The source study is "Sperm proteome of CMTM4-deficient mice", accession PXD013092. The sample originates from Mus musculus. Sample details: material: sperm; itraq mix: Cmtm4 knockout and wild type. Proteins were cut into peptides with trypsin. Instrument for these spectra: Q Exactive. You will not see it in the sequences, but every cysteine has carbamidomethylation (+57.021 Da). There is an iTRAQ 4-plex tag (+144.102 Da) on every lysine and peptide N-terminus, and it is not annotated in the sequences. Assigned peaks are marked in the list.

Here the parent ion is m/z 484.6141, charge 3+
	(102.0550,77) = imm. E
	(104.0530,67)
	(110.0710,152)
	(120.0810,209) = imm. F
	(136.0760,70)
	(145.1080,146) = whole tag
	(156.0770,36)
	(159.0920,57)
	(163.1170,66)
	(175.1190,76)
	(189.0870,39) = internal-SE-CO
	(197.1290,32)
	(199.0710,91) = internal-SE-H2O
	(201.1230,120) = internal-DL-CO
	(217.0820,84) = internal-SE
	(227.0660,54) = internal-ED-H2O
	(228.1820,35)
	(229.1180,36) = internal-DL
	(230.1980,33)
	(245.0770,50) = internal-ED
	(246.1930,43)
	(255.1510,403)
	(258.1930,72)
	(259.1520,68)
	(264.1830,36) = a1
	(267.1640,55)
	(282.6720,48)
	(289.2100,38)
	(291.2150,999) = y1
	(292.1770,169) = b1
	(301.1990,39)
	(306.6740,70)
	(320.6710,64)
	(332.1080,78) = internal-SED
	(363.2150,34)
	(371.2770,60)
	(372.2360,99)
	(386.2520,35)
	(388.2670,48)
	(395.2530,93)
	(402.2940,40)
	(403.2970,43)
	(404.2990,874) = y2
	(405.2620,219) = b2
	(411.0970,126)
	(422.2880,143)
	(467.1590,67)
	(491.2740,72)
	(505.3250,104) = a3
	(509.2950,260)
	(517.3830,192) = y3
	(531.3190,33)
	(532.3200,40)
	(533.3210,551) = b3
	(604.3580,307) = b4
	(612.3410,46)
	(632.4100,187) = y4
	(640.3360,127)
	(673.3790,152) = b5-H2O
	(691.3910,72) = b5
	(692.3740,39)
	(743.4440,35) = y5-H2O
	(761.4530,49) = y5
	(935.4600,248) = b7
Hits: {"FLQASEDLLK": "confident"}
Mods: only the fixed ones | Molecular formula: C61[13C]6H110N14[15N]2O19 | Calculated monoisotopic mass: 1450.8275 Da | Precursor mass error: -4.8 ppm | Intensity explained: 64% | Bond coverage: 9 of 9 | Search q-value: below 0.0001 | Stretches of unproven order: none